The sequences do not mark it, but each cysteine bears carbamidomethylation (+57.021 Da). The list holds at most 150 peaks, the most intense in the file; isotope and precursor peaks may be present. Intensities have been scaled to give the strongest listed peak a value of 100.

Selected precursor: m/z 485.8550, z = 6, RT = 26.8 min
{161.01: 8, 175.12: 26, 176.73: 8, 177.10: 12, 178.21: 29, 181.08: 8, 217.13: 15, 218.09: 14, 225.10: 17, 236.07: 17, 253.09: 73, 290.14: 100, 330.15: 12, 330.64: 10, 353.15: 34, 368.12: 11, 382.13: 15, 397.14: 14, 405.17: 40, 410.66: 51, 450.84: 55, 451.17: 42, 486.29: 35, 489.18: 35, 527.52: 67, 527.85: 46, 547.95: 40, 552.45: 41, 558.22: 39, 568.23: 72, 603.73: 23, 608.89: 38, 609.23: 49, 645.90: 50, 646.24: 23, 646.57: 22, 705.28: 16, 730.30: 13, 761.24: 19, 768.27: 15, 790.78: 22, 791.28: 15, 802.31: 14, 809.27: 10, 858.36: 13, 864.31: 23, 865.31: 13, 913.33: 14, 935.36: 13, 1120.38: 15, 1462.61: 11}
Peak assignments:
175.12	y1+ +R
290.14	y2+ +D
405.17	y3+ +D
568.23	y4+ +Y
450.84	y10+++
489.18	y11+++ +D
790.78	y12++ +D
527.52	y12+++
864.31	y13++ +F
608.89	y14+++ +P
558.22	b5+
705.28	b6+ +F
353.15	b6++
410.66	b7++ +D
609.23	y9-H2O++
802.31	b7-H2O+
225.10	internal DH-CO
253.09	internal DH
368.12	internal DDH
382.13	internal DHE
451.17	y10+++ 13C
527.85	y12+++ 13C
791.28	y12++ 13C
Hits:
1. NRDDGFDHEPFDDDHYDDHYDDR: 99%
Modified residues: none; Monoisotopic mass: 2909.0822 Da; Bond coverage: 12 of 22; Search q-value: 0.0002; Species: Mycolicibacterium smegmatis; Measured neutral mass: 2909.086 Da; Residues whose order the peaks leave open: N1-G5, H8-E9, D14-H19

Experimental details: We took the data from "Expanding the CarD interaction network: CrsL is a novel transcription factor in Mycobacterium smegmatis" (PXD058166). The sample analysed here came from Mycolicibacterium smegmatis. Conditions of this sample: material: cells; genotype: wild type (untagged); time: stationary phase (24 h); medium: Middlebrook 7H9 with 0.2% glycerol and 0.05% Tween 80; extract: anti-FLAG immunoprecipitation eluate. Protein cleavage by trypsin. How were the spectra acquired? On Orbitrap Fusion Lumos, using HCD.